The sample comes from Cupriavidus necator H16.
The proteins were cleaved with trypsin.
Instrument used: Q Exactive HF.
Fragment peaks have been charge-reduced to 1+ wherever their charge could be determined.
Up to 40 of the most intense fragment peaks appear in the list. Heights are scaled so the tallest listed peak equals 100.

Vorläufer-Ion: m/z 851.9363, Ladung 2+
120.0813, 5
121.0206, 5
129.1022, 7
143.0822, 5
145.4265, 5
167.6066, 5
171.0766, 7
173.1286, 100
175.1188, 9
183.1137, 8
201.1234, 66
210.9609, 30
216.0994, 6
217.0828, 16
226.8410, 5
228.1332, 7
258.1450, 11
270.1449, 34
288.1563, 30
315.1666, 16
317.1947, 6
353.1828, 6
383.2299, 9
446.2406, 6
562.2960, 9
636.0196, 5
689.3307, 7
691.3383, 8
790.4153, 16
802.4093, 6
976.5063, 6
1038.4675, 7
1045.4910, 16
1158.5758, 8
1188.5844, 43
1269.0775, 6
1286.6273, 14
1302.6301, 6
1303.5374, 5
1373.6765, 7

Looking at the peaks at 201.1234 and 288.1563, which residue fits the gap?
The gap is 87.0329, which matches serine (S), residue mass 87.0320.

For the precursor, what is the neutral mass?
Taking the proton mass 1.00728 off the m/z and then multiplying by 2 gives 1701.858 Da.

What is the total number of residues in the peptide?
15 residues long.

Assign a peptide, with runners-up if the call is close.
SISLNPDSVVETWQK
Estimated probability: 0.99

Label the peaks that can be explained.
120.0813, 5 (unassigned)
121.0206, 5 (unassigned)
129.1022, 7 (y1-H2O)
143.0822, 5 (unassigned)
145.4265, 5 (unassigned)
167.6066, 5 (unassigned)
171.0766, 7 (unassigned)
173.1286, 100 (a2)
175.1188, 9 (unassigned)
183.1137, 8 (b2-H2O)
201.1234, 66 (b2)
210.9609, 30 (unassigned)
216.0994, 6 (unassigned)
217.0828, 16 (unassigned)
226.8410, 5 (unassigned)
228.1332, 7 (int. LN)
258.1450, 11 (y2-NH3)
270.1449, 34 (b3-H2O)
288.1563, 30 (b3)
315.1666, 16 (int. SLN)
317.1947, 6 (unassigned)
353.1828, 6 (unassigned)
383.2299, 9 (b4-H2O)
446.2406, 6 (unassigned)
562.2960, 9 (y4)
636.0196, 5 (unassigned)
689.3307, 7 (unassigned)
691.3383, 8 (y5)
790.4153, 16 (y6)
802.4093, 6 (unassigned)
976.5063, 6 (y8)
1038.4675, 7 (unassigned)
1045.4910, 16 (unassigned)
1158.5758, 8 (unassigned)
1188.5844, 43 (y10)
1269.0775, 6 (unassigned)
1286.6273, 14 (unassigned)
1302.6301, 6 (y11)
1303.5374, 5 (unassigned)
1373.6765, 7 (unassigned)

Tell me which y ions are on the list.
y4, y5, y6, y8, y10 and y11.

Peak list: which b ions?
b2 and b3.